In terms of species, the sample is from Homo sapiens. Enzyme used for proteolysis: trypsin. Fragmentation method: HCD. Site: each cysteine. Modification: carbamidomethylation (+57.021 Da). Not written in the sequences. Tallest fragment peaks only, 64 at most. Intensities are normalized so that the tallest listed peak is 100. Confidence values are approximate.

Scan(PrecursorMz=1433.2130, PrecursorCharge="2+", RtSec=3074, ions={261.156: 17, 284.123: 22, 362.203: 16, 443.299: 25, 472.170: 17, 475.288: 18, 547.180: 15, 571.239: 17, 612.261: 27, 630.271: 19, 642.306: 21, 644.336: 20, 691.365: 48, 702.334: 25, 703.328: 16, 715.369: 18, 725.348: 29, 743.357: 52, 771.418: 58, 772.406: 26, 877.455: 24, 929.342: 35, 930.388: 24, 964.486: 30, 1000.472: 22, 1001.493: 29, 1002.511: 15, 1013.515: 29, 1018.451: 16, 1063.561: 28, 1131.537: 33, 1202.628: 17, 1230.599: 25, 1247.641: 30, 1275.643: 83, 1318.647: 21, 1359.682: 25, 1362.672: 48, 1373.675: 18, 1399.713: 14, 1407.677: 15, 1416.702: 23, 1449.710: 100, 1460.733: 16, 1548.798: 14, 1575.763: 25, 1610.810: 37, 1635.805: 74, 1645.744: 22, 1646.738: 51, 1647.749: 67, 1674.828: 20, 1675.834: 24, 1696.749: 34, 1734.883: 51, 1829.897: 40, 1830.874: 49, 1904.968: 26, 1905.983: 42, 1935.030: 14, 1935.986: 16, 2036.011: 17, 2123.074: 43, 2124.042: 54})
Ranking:
- TPGESSAISMGIVSVSSPDVSSVSELTNK (99%)
Modifications: none
Calculated monoisotopic mass: 2864.3961 Da
Share of listed intensity explained: 50%
Bond coverage: 18 of 28
Protein: E3 ubiquitin-protein ligase HECTD1 (HECTD1, Q9ULT8)
Measured neutral mass: 2864.411 Da
Residues the ladder does not order: T1-A7, P18-D19, S22-V23, S24-E25, N28-K29
Fragment matches: 261.156 = y2; 284.123 = internal PGE; 362.203 = y3; 475.288 = y4; 612.261 = b7-H2O; 630.271 = b7; 691.365 = y6; 725.348 = y14++; 743.357 = b8; 772.406 = y7-H2O; 877.455 = y8; 964.486 = y9; 1018.451 = b11; 1063.561 = y10; 1131.537 = b12; 1230.599 = b13; 1275.643 = y12; 1362.672 = y13; 1373.675 = y28-H2O++; 1416.702 = b15; 1449.710 = y14; 1548.798 = y15; 1635.805 = y16; 1734.883 = y17; 1904.968 = y19; 1905.983 = y19 isotope; 2036.011 = y20; 2123.074 = y21